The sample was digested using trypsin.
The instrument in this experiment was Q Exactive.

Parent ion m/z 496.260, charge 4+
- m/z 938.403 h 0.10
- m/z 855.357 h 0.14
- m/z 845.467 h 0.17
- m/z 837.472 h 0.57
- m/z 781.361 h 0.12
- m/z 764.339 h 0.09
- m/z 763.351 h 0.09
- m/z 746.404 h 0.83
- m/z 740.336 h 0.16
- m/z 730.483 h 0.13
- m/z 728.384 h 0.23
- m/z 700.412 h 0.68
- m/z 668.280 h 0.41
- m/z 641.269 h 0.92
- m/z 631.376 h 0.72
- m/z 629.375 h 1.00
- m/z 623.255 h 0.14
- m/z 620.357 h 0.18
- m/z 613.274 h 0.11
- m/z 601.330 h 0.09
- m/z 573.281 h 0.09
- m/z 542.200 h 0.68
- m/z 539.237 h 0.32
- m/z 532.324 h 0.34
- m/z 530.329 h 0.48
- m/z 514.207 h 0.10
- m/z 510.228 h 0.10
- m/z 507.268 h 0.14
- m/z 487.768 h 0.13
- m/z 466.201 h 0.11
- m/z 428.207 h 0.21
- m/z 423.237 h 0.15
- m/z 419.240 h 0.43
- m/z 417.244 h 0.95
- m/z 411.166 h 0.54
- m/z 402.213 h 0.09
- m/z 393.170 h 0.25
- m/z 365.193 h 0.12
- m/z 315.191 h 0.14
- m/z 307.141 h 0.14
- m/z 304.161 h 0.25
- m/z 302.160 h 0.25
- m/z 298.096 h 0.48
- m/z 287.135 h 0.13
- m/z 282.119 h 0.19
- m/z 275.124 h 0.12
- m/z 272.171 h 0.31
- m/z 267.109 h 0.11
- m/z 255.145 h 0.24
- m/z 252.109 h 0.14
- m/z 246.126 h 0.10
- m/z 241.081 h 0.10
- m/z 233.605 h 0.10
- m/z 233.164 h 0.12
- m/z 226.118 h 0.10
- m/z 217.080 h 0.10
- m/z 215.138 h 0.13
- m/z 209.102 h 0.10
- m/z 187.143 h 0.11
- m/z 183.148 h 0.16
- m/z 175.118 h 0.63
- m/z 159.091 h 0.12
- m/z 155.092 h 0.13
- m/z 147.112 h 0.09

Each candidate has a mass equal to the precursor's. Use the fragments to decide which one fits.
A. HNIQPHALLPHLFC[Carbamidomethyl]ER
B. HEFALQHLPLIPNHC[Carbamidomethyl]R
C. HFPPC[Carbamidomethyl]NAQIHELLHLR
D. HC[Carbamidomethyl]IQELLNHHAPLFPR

The answer is D.

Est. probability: 99%
Peak assignments: 175.118 = y1; 209.102 = internal HA; 252.109 = internal NH; 255.145 = y2-NH3; 272.171 = y2; 275.124 = internal HH; 298.096 = b2; 315.191 = y5++; 365.193 = internal LNH; 393.170 = b3-H2O; 402.213 = y3-NH3; 419.240 = y3; 428.207 = b10+++; 487.768 = y8++; 532.324 = y4; 539.237 = b4; 573.281 = b9++; 601.330 = y10++; 629.375 = y5; 668.280 = b5; 700.412 = y6; 763.351 = b6-H2O; 764.339 = b6-NH3; 781.361 = b6; 837.472 = y7